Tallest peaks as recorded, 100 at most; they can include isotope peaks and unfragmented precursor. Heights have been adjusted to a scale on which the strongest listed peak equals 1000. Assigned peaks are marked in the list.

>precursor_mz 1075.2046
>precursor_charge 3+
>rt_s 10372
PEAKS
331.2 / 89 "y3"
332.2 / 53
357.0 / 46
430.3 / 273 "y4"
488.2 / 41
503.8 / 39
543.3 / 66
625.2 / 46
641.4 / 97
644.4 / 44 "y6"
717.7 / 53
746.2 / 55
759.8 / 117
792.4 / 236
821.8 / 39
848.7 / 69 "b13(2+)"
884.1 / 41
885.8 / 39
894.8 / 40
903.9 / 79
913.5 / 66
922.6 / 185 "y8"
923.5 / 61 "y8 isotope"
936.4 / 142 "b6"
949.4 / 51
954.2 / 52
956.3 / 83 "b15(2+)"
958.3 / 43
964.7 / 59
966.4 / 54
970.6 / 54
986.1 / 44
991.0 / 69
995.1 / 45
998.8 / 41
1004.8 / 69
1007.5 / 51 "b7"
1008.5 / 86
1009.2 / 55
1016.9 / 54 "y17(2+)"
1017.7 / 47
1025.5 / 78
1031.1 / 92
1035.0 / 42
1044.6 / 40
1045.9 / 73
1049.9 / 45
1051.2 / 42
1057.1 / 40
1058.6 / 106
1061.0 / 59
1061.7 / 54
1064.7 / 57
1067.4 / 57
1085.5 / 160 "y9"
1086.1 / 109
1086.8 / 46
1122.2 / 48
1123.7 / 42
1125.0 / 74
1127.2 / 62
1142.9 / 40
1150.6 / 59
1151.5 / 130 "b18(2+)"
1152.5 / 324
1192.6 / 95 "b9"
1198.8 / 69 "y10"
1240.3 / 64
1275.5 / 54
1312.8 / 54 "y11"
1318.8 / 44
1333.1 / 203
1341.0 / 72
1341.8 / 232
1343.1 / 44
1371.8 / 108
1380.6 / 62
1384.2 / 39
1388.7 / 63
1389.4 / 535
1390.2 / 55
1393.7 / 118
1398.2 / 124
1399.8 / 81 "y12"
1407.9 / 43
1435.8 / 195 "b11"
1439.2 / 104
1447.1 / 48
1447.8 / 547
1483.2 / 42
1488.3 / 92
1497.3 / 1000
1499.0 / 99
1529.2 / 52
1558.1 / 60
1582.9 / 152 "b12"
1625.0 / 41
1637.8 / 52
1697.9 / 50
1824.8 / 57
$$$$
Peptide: [TMT6plex]-IYIDSN[Deamidated]ANADQFLESNLYYDTLVVGR (high, 90%)
Elemental formula: C142[13C]4H220N33[15N]O48
Monoisotopic mass: 3222.5924 Da
Precursor error: -0.1 ppm
Explained intensity: 21%
Protein match: Clathrin heavy chain (PAPYR_10260, A0ABQ8U846)
Position in protein: 876-901
Taxon: Paratrimastix pyriformis
Observed mass: 3222.592 Da

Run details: Sampled organism(s): Paratrimastix pyriformis. Sample details: material: cells; tmt channels: differential centrifugation subcellular fractions (LOPIT). Proteolytic enzyme: trypsin. Instrument used: Orbitrap Fusion. Fragmentation used: CID. Expect fragment mass errors of up to 0.5 m/z.